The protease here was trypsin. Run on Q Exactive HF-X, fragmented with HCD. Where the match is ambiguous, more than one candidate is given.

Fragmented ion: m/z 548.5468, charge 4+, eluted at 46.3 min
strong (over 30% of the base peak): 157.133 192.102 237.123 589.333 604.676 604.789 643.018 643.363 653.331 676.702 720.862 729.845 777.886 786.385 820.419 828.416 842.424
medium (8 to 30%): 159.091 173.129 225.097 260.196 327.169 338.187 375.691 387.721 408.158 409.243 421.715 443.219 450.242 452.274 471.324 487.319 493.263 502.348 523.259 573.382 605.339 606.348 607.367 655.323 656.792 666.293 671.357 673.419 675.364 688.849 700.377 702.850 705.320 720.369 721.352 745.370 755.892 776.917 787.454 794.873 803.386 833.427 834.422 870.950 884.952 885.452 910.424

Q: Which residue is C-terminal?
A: Lysine (K)

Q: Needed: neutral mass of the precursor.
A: 2190.158 Da. Working: subtract the proton mass 1.00728 from the m/z, then multiply by 4.

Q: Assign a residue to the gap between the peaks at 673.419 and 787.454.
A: Subtraction gives 114.035, which matches the residue mass of asparagine (N) (114.043).

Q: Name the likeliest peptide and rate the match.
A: YTDARGQPRYPVNSVNILK (prob. 99%)

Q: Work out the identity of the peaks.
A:
260.196: y2
487.319: y4
673.419: y6
787.454: y7
604.676: y16 3+
643.018: y17 3+
676.702: y18 3+
523.259: b9 2+
604.789: b10 2+
702.850: b12 2+
803.386: b14 2+
643.363: y11-NH3 2+
794.873: b14-NH3 2+
237.123: a2

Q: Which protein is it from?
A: T-complex protein 1 subunit alpha (Tcp1, P11983), residues 181 to 199.

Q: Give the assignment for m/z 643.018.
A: m/z 643.018 represents y17 3+, namely the last 17 residues (DARGQPRYPVNSVNILK), charge 3+.

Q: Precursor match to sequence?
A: The deviation from the calculated m/z of 548.5459 is +1.6 ppm.

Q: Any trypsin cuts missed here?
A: 2 altogether: after R5 and R9.